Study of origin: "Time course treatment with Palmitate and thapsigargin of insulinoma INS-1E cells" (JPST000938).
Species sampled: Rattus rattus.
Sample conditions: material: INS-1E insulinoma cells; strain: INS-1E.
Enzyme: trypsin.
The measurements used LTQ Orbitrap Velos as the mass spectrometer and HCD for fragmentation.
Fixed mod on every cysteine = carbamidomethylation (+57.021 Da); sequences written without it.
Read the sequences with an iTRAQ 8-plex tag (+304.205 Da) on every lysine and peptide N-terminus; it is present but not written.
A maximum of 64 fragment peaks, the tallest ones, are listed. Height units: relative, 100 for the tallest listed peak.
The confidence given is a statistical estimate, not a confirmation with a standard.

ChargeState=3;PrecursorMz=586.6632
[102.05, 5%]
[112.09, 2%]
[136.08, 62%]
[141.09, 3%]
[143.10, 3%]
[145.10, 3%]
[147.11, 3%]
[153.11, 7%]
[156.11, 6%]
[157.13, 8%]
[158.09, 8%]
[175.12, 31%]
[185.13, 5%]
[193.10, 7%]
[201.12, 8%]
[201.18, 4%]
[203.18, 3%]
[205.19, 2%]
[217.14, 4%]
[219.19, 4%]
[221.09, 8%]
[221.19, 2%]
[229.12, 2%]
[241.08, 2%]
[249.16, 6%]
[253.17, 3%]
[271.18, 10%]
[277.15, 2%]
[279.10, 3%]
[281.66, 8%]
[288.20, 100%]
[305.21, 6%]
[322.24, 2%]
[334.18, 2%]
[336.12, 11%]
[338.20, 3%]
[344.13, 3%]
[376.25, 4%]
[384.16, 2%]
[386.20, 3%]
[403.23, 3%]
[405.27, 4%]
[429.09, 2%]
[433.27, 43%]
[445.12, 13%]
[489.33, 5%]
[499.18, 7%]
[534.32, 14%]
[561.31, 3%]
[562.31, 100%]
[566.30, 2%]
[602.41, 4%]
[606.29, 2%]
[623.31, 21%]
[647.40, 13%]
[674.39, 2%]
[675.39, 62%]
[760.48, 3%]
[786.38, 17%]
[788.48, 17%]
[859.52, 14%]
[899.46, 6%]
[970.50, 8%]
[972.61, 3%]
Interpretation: QELIALYGYDIR
Conf.: secure
Formula: C74[13C]7H128N19[15N]O23; Share of listed intensity explained: 87%; Cleavages seen: 11 of 11; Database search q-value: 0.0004; From protein: Protein CASC3 (Casc3, Q8K3X0); Position in protein: 231-242; Measured neutral mass: 1756.968 Da
Assigned peaks:
ion	m/z
imm(E)	102.05
imm(R-NH3)	112.09
imm(Y)	136.08
int(IA-CO)	157.13
y1-NH3	158.09
y1	175.12
int(IA)	185.13
int(YG-CO)	193.10
int(DI-CO)	201.12
int(YG)	221.09
int(DI)	229.12
int(LY-CO)	249.16
y2-NH3	271.18
int(LY)	277.15
int(YD)	279.10
y2	288.20
tag ion	305.21
int(LYG)	334.18
int(GYD)	336.12
int(YGY)	384.16
y3-NH3	386.20
y3	403.23
a1	405.27
b1	433.27
int(YGYD)	499.18
a2	534.32
b2	562.31
y4	566.30
y5-NH3	606.29
y5	623.31
a3	647.40
b3	675.39
a4	760.48
y6	786.38
b4	788.48
b5	859.52
y7	899.46
y8	970.50
b6	972.61